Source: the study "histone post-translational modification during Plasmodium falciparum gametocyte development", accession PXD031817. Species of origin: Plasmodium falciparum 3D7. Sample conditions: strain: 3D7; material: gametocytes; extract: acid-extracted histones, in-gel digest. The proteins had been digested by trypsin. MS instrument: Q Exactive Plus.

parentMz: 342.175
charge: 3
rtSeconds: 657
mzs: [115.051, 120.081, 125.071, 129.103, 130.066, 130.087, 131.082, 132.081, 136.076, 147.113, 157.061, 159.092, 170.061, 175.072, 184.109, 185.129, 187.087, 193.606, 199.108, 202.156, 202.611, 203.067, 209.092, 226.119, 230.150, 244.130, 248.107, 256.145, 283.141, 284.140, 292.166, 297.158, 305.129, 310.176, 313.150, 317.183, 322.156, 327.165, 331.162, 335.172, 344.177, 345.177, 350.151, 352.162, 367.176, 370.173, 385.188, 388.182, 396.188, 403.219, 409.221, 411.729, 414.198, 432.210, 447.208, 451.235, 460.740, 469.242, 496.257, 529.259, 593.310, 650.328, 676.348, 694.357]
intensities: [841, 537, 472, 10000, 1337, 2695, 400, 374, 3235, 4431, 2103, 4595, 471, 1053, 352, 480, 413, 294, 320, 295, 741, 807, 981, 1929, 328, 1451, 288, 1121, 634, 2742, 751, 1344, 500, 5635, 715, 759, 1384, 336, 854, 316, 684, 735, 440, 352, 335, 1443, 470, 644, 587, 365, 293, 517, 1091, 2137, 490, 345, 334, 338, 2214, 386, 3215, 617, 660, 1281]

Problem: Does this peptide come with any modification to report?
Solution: The answer is no.

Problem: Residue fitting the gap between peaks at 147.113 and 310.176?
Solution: The spacing of 163.063 matches tyrosine (Y), whose residue mass is 163.063.

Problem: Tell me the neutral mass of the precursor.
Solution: The value is 1023.503 Da, the product of (m/z − 1.00728) and 3.

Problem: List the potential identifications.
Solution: SDKTPWYK
Certainty: 99%

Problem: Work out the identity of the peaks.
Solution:
129.103	y1-H2O
130.087	y1-NH3
136.076	imm(Y)
147.113	y1
159.092	imm(W)
175.072	a2
199.108	int. TP
202.156	int. KT-CO
203.067	b2
230.150	int. KT
244.130	int. DK
256.145	int. PW-CO
284.140	int. PW
292.166	y2-H2O
297.158	y4(2+)
310.176	y2
313.150	b3-H2O
322.156	int. WY-CO
327.165	int. DKT-H2O
331.162	b3
345.177	int. DKT
350.151	int. WY
367.176	int. TPW-H2O
385.188	int. TPW
403.219	y6-NH3(2+)
411.729	y6(2+)
414.198	b4-H2O
432.210	b4
469.242	y7(2+)
496.257	y3
529.259	b5
593.310	y4
676.348	y5-H2O
694.357	y5

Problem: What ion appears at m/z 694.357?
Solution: The ion observed at m/z 694.357 is y5. It represents the last 5 residues (TPWYK), charge 1+.

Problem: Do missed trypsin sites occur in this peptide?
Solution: Count: 1. Location: after K3.

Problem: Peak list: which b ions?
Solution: b2, b3, b4 and b5.

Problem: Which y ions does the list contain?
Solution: y1, y2, y3, y4, y5, y6 and y7.